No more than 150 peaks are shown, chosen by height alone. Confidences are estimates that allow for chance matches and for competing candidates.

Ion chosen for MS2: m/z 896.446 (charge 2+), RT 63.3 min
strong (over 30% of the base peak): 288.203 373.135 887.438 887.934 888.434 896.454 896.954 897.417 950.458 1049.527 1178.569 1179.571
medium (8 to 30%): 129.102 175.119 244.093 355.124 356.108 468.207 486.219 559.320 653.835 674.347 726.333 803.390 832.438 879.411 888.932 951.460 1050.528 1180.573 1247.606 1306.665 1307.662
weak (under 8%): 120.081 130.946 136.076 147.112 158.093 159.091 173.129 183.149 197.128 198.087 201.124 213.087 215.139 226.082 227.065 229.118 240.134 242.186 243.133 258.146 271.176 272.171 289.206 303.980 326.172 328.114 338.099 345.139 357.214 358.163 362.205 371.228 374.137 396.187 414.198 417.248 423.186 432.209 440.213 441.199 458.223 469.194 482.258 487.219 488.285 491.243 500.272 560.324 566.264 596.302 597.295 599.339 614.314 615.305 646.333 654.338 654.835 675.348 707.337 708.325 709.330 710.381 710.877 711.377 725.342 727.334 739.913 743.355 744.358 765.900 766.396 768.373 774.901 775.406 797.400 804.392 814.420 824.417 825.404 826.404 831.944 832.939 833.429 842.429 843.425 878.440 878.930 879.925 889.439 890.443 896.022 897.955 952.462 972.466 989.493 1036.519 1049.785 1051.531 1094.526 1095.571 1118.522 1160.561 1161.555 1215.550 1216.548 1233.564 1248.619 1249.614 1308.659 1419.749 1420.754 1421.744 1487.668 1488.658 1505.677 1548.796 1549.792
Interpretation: QDELKEVFEDAAEIR
Conf.: 99%
Molecular formula: C77H122N20O29 | Calculated monoisotopic mass: 1790.8687 Da | Bond coverage: 13 of 14 | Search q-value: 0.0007 | Taxon: Homo sapiens | Observed mass: 1790.877 Da | Termini: one end was not made by the enzyme | Order not shown by the fragments: Q1-D2
Peaks accounted for: {"175.119": "y1", "288.203": "y2", "417.248": "y3", "488.285": "y4", "559.320": "y5", "674.347": "y6", "803.390": "y7", "950.458": "y8", "1049.527": "y9", "1178.569": "y10", "1306.665": "y11", "653.835": "y11 2+", "1419.749": "y12", "710.381": "y12 2+", "1548.796": "y13", "774.901": "y13 2+", "244.093": "b2", "373.135": "b3", "486.219": "b4", "614.314": "b5", "743.355": "b6", "842.429": "b7", "989.493": "b8", "1233.564": "b10", "158.093": "y1-NH3", "271.176": "y2-NH3", "1160.561": "y10-H2O", "765.900": "y13-H2O 2+", "226.082": "b2-H2O", "227.065": "b2-NH3", "355.124": "b3-H2O", "356.108": "b3-NH3", "468.207": "b4-H2O", "469.194": "b4-NH3", "596.302": "b5-H2O", "725.342": "b6-H2O", "726.333": "b6-NH3", "824.417": "b7-H2O", "825.404": "b7-NH3", "972.466": "b8-NH3", "1215.550": "b10-H2O", "1216.548": "b10-NH3", "345.139": "a3", "458.223": "a4", "887.438": "parent-H2O 2+", "887.934": "parent-NH3 2+", "201.124": "internal EV-CO", "215.139": "internal EL-CO", "229.118": "internal EV", "240.134": "internal KE-H2O", "242.186": "internal LK", "243.133": "internal EL", "258.146": "internal KE", "357.214": "internal KEV", "358.163": "internal DEL", "371.228": "internal ELK", "500.272": "internal ELKE", "120.081": "F immonium", "289.206": "y2 isotope", "374.137": "b3 isotope", "487.219": "b4 isotope", "560.324": "y5 isotope", "654.338": "y11 2+ isotope", "654.835": "y11 2+ 2nd isotope", "675.348": "y6 isotope", "710.877": "y12 2+ isotope", "711.377": "y12 2+ 2nd isotope", "727.334": "b6-NH3 isotope", "744.358": "b6 isotope", "766.396": "y13-H2O 2+ isotope", "775.406": "y13 2+ isotope", "804.392": "y7 isotope", "826.404": "b7-NH3 isotope", "843.425": "b7 isotope", "888.434": "parent-NH3 2+ isotope", "888.932": "parent-NH3 2+ 2nd isotope", "889.439": "parent-NH3 2+ 3rd isotope", "951.460": "y8 isotope", "952.462": "y8 2nd isotope", "1050.528": "y9 isotope", "1051.531": "y9 2nd isotope", "1161.555": "y10-H2O isotope", "1179.571": "y10 isotope", "1180.573": "y10 2nd isotope", "1307.662": "y11 isotope", "1308.659": "y11 2nd isotope", "1420.754": "y12 isotope", "1549.792": "y13 isotope"}

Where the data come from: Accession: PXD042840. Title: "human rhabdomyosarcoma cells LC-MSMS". The sample originates from Homo sapiens. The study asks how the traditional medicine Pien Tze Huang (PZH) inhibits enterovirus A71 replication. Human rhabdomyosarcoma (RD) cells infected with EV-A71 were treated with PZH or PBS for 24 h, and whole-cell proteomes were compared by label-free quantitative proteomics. Recorded for this sample: strain: RD cell line; EV-A71 strain H; material: cells; medium: DMEM with 2% FBS; treatment: EV-A71 infection + vehicle (PBS); dose: MOI 0.01; time: 24 h. Digest: trypsin. The peptide ions were fragmented by HCD; the mass spectrometer was Q Exactive HF.